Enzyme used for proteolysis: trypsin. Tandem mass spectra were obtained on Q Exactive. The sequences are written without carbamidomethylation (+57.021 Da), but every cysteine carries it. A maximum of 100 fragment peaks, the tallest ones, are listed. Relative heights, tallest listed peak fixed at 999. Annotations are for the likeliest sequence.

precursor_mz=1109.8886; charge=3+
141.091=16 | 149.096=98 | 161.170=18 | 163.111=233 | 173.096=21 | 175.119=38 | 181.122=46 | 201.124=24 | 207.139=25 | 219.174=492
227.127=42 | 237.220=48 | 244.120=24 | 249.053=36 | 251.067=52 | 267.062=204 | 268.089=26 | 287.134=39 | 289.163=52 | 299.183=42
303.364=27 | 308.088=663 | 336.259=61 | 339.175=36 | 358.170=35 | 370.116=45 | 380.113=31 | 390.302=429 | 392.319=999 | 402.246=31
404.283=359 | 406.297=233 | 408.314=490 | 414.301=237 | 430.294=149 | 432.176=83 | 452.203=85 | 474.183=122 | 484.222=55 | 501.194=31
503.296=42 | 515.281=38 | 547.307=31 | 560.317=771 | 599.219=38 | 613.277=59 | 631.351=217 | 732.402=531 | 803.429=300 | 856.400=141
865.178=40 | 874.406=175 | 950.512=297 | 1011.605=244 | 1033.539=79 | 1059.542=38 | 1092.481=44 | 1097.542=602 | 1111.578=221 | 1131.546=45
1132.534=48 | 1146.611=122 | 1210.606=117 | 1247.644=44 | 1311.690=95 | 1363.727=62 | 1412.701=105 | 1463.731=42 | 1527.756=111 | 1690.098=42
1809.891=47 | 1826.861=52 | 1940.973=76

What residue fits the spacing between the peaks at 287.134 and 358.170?
The gap comes to 71.036. The residue that fits is alanine (A), residue mass 71.037.

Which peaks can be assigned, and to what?
  560.317 y5
  1097.542 y10
  732.402 y7
  803.429 y8
  950.512 y9
  631.351 y6
  874.406 b9
  856.400 b9-H2O
  1210.606 y11
  1527.756 y14
  1412.701 y13
  1311.690 y12
  1033.539 y10-CH4SO
  613.277 b6-H2O
  289.163 y2
  1826.861 y17
  1809.891 y17-NH3
  1131.546 b12
  503.296 y4
  287.134 b3
  175.119 y1
  358.170 b4
  402.246 y3

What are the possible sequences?
GTQACITAASAVSGIIADLDTTIM[Oxidation]FATAGTLNR (prob. 0.99)

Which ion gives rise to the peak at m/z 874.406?
The ion b9 accounts for m/z 874.406: the first 9 residues (GTQACITAA), charge 1+.

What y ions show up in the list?
y1, y2, y3, y4, y5, y6, y7, y8, y9, y10, y11, y12, y13, y14 and y17.

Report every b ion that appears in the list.
b3, b4, b9 and b12.